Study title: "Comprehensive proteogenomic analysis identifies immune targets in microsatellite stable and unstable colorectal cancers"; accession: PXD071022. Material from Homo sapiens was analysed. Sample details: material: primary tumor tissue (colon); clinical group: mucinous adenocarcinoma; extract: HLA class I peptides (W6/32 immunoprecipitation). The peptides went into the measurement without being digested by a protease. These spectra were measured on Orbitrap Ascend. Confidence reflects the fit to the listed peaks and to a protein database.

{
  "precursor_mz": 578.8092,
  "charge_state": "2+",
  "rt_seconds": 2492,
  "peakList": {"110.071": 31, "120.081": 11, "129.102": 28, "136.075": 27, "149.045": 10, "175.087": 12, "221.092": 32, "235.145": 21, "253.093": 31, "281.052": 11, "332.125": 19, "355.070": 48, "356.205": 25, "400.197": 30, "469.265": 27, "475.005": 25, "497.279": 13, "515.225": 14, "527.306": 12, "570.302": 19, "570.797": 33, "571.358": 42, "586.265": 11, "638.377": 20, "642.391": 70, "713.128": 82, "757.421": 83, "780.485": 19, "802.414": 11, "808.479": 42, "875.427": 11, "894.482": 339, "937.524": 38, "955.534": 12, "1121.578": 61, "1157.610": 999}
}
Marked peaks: imm. H (110.071), imm. Y (136.075), a2 (235.145), b3 (400.197), y9^2+ (497.279), b4 (515.225), p-17^2+ (570.302), y5 (571.358), b5 (586.265), y6 (642.391), y7 (757.421), y8 (894.482)
Likeliest peptide: YVHDAPVRSL [secure]
Theoretical neutral mass: 1155.6037 Da | Bonds covered: 5 of 9 | Protein's organism: Homo sapiens | Observed mass: 1155.604 Da | Residues whose order the peaks leave open: P6-L10